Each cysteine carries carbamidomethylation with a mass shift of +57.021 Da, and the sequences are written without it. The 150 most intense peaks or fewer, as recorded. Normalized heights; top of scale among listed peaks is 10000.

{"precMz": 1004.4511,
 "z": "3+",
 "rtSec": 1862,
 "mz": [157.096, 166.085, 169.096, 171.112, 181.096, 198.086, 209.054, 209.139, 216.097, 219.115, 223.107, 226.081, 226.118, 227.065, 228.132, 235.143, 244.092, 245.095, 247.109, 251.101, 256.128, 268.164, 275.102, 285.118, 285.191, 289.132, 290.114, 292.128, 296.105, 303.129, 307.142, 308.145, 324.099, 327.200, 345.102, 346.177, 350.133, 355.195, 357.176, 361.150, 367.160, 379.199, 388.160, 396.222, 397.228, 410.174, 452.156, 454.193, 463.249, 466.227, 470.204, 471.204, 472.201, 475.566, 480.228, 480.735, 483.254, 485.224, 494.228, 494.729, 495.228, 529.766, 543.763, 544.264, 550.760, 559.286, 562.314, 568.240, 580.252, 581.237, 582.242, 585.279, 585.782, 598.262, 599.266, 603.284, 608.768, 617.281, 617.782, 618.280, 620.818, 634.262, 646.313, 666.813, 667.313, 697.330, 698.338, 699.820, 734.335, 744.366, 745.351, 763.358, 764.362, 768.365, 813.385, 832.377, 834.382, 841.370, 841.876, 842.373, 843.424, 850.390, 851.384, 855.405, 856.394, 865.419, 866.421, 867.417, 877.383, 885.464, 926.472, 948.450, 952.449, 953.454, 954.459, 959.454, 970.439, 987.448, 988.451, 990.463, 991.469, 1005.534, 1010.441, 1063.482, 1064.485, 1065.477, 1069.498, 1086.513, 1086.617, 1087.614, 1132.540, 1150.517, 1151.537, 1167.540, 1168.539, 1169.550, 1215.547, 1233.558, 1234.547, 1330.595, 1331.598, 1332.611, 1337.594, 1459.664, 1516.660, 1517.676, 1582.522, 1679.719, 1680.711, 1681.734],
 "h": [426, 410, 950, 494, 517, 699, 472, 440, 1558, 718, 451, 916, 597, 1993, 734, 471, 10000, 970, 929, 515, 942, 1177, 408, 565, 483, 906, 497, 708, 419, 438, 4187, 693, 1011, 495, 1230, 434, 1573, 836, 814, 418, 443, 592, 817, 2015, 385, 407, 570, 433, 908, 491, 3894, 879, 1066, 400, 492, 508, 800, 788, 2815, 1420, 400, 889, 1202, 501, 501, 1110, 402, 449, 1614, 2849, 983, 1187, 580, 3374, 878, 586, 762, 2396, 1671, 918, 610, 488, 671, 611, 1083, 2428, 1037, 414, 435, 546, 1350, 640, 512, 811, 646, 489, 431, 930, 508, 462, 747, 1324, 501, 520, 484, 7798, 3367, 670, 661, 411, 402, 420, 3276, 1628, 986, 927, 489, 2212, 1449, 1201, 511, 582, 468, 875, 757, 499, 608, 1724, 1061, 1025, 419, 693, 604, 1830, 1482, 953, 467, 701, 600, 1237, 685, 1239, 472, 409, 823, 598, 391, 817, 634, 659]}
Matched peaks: {"307.14": "y2", "470.20": "y3", "598.26": "y4", "697.33": "y5", "768.37": "y6", "865.42": "y7", "952.45": "y8", "1167.54": "y10", "1330.60": "y11", "1516.66": "y13", "1679.72": "y14", "244.09": "b2", "357.18": "b3", "472.20": "b4", "763.36": "b6", "850.39": "b7", "987.45": "b8", "494.23": "b8^2+", "1086.51": "b9", "543.76": "b9^2+", "1233.56": "b10", "617.28": "b10^2+", "1332.61": "b11", "666.81": "b11^2+", "841.37": "b14^2+", "289.13": "y2-H2O", "290.11": "y2-NH3", "580.25": "y4-H2O", "581.24": "y4-NH3", "1063.48": "y9-NH3", "1150.52": "y10-NH3", "226.08": "b2-H2O", "227.07": "b2-NH3", "454.19": "b4-H2O", "745.35": "b6-H2O", "832.38": "b7-H2O", "485.22": "b8-H2O^2+", "1069.50": "b9-NH3", "1169.55": "b10-CH4SO", "1215.55": "b10-H2O", "608.77": "b10-NH3^2+", "216.10": "a2", "959.45": "a8", "169.10": "int PA", "171.11": "int AV", "219.12": "int VM(ox)-CO", "223.11": "int YS-CO", "228.13": "int VQ", "247.11": "int VM(ox)", "251.10": "int YS", "256.13": "int SPA", "268.16": "int PAV", "285.12": "int SQS-H2O", "292.13": "int QY", "296.11": "int YC-CO", "303.13": "int SQS", "324.10": "int YC", "346.18": "int VM(ox)V", "350.13": "int YGE", "355.20": "int SPAV", "379.20": "int KYS", "388.16": "int YSH", "396.22": "int PAVQ", "410.17": "int M(ox)VY", "452.16": "int QYC", "559.29": "int PAVQY", "245.10": "b2 M+1", "308.15": "y2 M+1", "397.23": "int PAVQ M+1", "471.20": "y3 M+1", "494.73": "b8^2+ M+1", "495.23": "b8^2+ M+2", "544.26": "b9^2+ M+1", "582.24": "y4-NH3 M+1", "599.27": "y4 M+1", "617.78": "b10^2+ M+1", "618.28": "b10^2+ M+2", "698.34": "y5 M+1", "764.36": "b6 M+1", "841.88": "b14^2+ M+1", "842.37": "b14^2+ M+2", "866.42": "y7 M+1", "867.42": "y7 M+2", "953.45": "y8 M+1", "954.46": "y8 M+2", "988.45": "b8 M+1", "1064.49": "y9-NH3 M+1", "1168.54": "y10 M+1", "1331.60": "y11 M+1", "1517.68": "y13 M+1", "1680.71": "y14 M+1"}
Match: DQLDKYSHVM(ox)VYGEYSQSPAVQYCK
Conf.: very strong
Chemical formula: C132H195N33O44S2 | Backbone bonds with an ion: 19 of 24 | Protein: Aminotransferase (Fjoh_2591, A5FGQ7) | Position in protein: 62-86 | Order taken from the database: D1-Q2, K5-Y6, G13-E14, S16-Q17, C24-K25

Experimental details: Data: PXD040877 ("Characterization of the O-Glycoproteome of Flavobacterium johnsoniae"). The sample is from Flavobacterium johnsoniae UW101. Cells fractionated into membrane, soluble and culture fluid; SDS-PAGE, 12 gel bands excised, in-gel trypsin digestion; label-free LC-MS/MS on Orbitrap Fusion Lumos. Sample details: strain: UW101; material: soluble fraction; extract: SDS-PAGE gel bands, trypsin digest. Cleaved with trypsin. The instrument was Orbitrap Fusion Lumos.